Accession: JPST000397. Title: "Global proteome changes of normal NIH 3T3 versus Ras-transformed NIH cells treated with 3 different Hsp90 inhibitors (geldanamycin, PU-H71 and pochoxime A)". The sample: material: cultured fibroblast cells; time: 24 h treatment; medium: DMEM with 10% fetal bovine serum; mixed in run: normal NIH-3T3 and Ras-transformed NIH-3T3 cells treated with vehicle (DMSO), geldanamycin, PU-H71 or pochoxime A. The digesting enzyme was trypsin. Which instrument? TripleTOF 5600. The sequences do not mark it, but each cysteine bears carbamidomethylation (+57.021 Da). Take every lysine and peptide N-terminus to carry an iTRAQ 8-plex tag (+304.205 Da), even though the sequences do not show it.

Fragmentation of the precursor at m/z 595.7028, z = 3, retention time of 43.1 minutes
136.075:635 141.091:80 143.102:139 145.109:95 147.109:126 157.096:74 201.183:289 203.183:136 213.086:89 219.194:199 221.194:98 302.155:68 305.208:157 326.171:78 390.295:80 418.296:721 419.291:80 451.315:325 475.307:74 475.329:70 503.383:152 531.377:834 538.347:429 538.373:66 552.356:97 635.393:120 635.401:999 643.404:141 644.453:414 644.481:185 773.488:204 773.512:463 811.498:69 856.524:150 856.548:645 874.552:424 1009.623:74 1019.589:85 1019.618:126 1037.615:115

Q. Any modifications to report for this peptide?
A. Modifications to report: none.

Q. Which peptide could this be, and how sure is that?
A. LLLETYLPSK
Match confidence: 99%

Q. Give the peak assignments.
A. immonium Y 136.075, b1 418.296, y1 451.315, a2 503.383, b2 531.377, y2 538.347, y3 635.401, b4 773.512, b5-H2O 856.548, b5 874.552, a6 1009.623, b6 1037.615